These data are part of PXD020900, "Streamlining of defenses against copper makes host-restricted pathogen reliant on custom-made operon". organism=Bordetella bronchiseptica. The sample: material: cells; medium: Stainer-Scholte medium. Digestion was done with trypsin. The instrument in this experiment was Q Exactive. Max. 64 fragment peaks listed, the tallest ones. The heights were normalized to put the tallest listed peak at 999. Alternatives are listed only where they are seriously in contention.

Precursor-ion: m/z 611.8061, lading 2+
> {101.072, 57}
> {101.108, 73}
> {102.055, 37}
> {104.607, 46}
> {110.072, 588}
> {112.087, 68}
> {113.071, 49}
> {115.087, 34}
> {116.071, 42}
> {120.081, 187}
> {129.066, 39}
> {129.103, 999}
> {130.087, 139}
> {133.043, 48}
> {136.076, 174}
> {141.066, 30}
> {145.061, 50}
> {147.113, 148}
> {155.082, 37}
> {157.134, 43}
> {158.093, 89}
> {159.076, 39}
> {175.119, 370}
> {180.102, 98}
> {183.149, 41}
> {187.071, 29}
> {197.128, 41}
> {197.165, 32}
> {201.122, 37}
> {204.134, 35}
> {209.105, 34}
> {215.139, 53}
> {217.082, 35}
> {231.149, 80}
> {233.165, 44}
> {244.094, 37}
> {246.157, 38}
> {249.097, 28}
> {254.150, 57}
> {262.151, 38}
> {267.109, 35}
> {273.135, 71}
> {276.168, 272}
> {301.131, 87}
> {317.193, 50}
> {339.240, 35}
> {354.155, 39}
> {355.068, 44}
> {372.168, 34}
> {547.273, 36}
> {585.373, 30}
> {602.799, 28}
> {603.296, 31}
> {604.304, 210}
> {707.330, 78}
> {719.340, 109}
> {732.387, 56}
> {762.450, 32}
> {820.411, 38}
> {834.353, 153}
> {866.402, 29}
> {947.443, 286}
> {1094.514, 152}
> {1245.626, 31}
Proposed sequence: KFLDDGTEAAR [0.99]
PTMs: none
Precursor error: -1.1 ppm
Intensity explained: 36%
Backbone bonds with an ion: 9 of 10
Species: Bordetella bronchiseptica
What each peak is:
| m/z | ion |
|---|---|
| 101.108 | a1+ |
| 102.055 | imm. E |
| 112.087 | imm. R-NH3 |
| 120.081 | imm. F |
| 158.093 | y1-NH3+ |
| 175.119 | y1+ |
| 246.157 | y2+ |
| 276.168 | b2+ |
| 317.193 | y3+ |
| 547.273 | y5+ |
| 602.799 | precursor-H2O++ |
| 603.296 | precursor-NH3++ |
| 604.304 | y6+ |
| 719.340 | y7+ |
| 834.353 | y8+ |
| 947.443 | y9+ |
| 1094.514 | y10+ |